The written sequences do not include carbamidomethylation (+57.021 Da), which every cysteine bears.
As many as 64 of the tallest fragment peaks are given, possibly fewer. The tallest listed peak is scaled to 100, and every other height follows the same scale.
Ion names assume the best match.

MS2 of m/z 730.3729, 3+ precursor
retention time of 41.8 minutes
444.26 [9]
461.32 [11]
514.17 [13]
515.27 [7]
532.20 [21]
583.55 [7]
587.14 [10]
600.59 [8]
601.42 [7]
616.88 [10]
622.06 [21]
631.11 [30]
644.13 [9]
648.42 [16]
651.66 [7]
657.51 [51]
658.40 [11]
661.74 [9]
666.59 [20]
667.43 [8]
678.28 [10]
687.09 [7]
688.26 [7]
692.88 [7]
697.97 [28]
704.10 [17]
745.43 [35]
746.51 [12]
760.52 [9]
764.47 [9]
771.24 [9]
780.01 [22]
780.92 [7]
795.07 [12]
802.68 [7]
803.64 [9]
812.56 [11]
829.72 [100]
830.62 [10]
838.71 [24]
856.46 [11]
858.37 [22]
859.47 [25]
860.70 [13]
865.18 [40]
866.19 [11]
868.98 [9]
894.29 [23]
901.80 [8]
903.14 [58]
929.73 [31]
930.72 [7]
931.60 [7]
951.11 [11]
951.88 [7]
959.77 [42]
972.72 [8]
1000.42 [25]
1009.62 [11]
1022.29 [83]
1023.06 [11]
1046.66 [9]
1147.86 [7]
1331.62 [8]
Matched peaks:
y(4) 461.32
y(5) 532.20
b(11)^2+ 587.14
y(6) or b(12)^2+ 631.11
y(12)^2+ 651.66
b(13)-H2O^2+ 657.51
b(13)^2+ 666.59
y(13)-H2O^2+ 692.88
y(7) 745.43
y(7) M+1 746.51
b(15)^2+ 780.01
y(15)^2+ 795.07
b(16)^2+ 829.72
y(16)^2+ 838.71
y(8) 858.37
b(17)^2+ 865.18
y(17)^2+ 903.14
b(18)^2+ or y(9) 929.73
y(18)^2+ 959.77
b(20)^2+ 1022.29
b(13) 1331.62
Matches:
#1 ATVLESEGTRESAINVAEGQK [confident, 99%]
PTMs: none | Monoisotopic mass: 2188.0972 Da | Share of listed intensity explained: 58% | Bond coverage: 12 of 20 | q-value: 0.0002 | Protein match: Stomatin-like protein 2, mitochondrial (STOML2, A0A8V0YBI3) | Protein positions: 207-227 | Taxon: Gallus gallus | Precursor neutral mass: 2188.097 Da

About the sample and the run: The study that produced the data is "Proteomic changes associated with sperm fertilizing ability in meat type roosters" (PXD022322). Derived from Gallus gallus. Recorded for this sample: material: spermatozoa. Proteolysis was carried out with trypsin. Data acquired on LTQ Orbitrap Velos. Fragment tolerance: 0.5 m/z.